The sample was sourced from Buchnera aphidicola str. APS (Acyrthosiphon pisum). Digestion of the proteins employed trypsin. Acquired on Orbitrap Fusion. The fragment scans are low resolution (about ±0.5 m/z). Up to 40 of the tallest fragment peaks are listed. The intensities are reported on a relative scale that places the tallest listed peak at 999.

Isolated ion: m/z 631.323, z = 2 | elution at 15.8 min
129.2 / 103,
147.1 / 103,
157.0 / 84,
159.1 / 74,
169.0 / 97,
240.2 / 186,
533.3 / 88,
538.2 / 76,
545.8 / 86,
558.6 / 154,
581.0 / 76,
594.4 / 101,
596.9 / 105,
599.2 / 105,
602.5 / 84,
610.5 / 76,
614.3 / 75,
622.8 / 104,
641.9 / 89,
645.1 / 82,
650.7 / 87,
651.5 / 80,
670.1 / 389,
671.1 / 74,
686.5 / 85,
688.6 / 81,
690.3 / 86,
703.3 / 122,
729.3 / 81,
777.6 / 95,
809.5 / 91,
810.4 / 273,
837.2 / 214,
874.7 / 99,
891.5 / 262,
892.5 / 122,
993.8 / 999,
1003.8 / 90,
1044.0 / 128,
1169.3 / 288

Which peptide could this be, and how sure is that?
* VSAINSNDSNIK | very high

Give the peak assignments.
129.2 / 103 y1-18,
147.1 / 103 y1,
157.0 / 84 n/a,
159.1 / 74 a2,
169.0 / 97 b2-18,
240.2 / 186 b3-18,
533.3 / 88 n/a,
538.2 / 76 y10^2,
545.8 / 86 n/a,
558.6 / 154 n/a,
581.0 / 76 n/a,
594.4 / 101 n/a,
596.9 / 105 n/a,
599.2 / 105 n/a,
602.5 / 84 n/a,
610.5 / 76 n/a,
614.3 / 75 n/a,
622.8 / 104 n/a,
641.9 / 89 n/a,
645.1 / 82 n/a,
650.7 / 87 n/a,
651.5 / 80 n/a,
670.1 / 389 n/a,
671.1 / 74 n/a,
686.5 / 85 b7,
688.6 / 81 n/a,
690.3 / 86 y6,
703.3 / 122 n/a,
729.3 / 81 n/a,
777.6 / 95 y7,
809.5 / 91 n/a,
810.4 / 273 n/a,
837.2 / 214 n/a,
874.7 / 99 n/a,
891.5 / 262 y8,
892.5 / 122 y8 iso1,
993.8 / 999 n/a,
1003.8 / 90 n/a,
1044.0 / 128 n/a,
1169.3 / 288 n/a

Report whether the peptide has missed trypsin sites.
None present.